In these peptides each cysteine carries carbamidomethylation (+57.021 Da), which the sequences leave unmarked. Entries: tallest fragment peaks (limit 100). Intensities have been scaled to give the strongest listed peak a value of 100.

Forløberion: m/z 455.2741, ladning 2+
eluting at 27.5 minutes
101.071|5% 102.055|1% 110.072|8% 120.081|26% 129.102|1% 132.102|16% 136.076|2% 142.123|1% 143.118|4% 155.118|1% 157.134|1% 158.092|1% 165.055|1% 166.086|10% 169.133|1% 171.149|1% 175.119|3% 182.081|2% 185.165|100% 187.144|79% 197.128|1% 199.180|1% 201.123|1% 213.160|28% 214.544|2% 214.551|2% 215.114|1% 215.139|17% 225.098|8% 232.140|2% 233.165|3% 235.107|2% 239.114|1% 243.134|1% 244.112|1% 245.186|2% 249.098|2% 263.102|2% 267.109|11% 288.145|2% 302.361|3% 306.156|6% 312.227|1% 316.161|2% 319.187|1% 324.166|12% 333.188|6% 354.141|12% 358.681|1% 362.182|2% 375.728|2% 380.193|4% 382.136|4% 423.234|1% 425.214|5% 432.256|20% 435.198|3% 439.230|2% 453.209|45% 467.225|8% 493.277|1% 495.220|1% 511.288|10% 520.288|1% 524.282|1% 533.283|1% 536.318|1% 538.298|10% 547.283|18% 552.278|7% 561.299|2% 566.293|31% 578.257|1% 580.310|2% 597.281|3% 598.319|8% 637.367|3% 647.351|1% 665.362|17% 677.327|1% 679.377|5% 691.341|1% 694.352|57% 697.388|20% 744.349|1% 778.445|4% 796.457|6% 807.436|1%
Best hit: LVVSHEIL, probability 50% / LVVSHEII, probability 50%
The sequence fits with Ile and with Leu.
Measured neutral mass: 908.534 Da
Peak identities for the leading candidate: 102.055 imm. E, 110.072 imm. H, 132.102 y1, 185.165 a2, 213.160 b2, 245.186 y2, 306.156 internal VSH-H2O, 312.227 b3, 324.166 internal VSH, 333.188 b6(2+), 354.141 internal SHE, 362.182 internal HEI-H2O, 380.193 internal HEI, 423.234 internal VVSH, 453.209 internal VSHE, 467.225 internal SHEI, 493.277 y4-H2O, 511.288 y4, 536.318 b5, 580.310 y5-H2O, 598.319 y5, 637.367 a6, 647.351 b6-H2O, 665.362 b6, 679.377 y6-H2O, 697.388 y6, 778.445 b7, 796.457 y7

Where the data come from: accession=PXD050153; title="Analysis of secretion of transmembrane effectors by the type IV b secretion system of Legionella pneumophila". The sample is from Legionella pneumophila. Digested with trypsin. Instrument and fragmentation method: Q Exactive, HCD.